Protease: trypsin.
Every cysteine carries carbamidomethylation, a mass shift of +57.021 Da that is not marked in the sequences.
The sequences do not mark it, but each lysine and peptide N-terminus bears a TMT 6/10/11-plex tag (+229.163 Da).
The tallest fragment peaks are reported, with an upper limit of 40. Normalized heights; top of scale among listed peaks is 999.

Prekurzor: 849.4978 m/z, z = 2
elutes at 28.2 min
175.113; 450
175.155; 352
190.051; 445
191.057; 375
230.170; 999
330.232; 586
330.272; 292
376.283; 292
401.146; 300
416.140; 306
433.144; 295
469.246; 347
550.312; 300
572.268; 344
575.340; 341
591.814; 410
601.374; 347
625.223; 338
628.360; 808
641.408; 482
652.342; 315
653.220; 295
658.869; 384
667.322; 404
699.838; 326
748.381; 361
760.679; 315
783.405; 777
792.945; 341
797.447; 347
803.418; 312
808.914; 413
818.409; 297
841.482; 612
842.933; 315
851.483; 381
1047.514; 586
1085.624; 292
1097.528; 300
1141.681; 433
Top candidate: QAGAAPVNIAAEK
Estimated probability: 90%
Modifications: only the fixed ones
Molecular formula: C69[13C]8H130N18[15N]2O22
Error: -4.0 ppm
Matched intensity: 19%
Bonds covered: 3 of 12
Stretches of unproven order: Q1-A4, P6-E12
Peaks accounted for: {"whole tag": 230.17, "b5": 628.36, "a1": 330.23, "y9": 1141.68, "y1": 376.28}